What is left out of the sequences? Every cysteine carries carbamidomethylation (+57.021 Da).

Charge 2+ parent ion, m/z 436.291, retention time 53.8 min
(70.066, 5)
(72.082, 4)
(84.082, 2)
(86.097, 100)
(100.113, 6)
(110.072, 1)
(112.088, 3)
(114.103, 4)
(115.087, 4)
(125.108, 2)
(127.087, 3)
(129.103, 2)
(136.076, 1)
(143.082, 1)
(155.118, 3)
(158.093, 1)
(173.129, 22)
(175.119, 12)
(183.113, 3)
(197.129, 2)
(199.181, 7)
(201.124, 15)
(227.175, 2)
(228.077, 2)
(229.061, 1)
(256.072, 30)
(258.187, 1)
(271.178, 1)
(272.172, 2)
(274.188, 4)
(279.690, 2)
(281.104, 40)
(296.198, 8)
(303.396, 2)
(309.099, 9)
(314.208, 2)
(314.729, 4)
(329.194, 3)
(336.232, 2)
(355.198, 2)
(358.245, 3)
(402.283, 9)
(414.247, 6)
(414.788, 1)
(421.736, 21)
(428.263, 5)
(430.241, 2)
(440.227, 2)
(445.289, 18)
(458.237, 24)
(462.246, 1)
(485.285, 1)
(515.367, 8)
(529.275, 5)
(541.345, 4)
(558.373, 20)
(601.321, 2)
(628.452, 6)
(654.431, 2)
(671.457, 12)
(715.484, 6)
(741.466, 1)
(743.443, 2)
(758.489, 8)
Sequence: LSLIK[Carbamyl]VR (very likely)
Explained intensity: 53%
Cleavages seen: 6 of 6
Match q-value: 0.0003
Order taken from the database: none
Peak assignments: [(175.119, "y1 +R"), (274.188, "y2 +V"), (445.289, "y3 +K[Carbamyl]"), (558.373, "y4 +I"), (279.690, "y4(2+)"), (671.457, "y5 +L"), (336.232, "y5(2+)"), (758.489, "y6 +S"), (201.124, "b2 +LS"), (314.208, "b3 +L"), (158.093, "y1-NH3"), (428.263, "y3-NH3"), (541.345, "y4-NH3"), (271.178, "y4-NH3(2+)"), (654.431, "y5-NH3"), (741.466, "y6-NH3"), (183.113, "b2-H2O"), (296.198, "b3-H2O"), (173.129, "a2"), (199.181, "int. LI-CO"), (227.175, "int. LI"), (72.082, "Imm-V"), (86.097, "Imm-L/I"), (112.088, "Imm-R-NH3")]

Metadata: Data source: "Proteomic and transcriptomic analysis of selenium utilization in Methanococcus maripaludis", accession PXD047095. Organism: Methanococcus maripaludis. The study asks which genes and proteins of the methanogenic archaeon Methanococcus maripaludis respond to selenium supply. Five replicate cultures grown with selenite (culture 0) were serially passaged eight times in selenium-free medium (cultures 1 to 8), and the proteome and transcriptome of selenium-adequate and selenium-depleted cells were compared. Selenium sources and putative transporter mutants were further tested with a reporter strain. Recorded for this sample: strain: JJ (DSM 2067); genome: CP026606; material: cells; medium: McSe medium. Proteins were subjected to digestion with trypsin. Fragmentation was carried out by HCD, with Q Exactive as the instrument.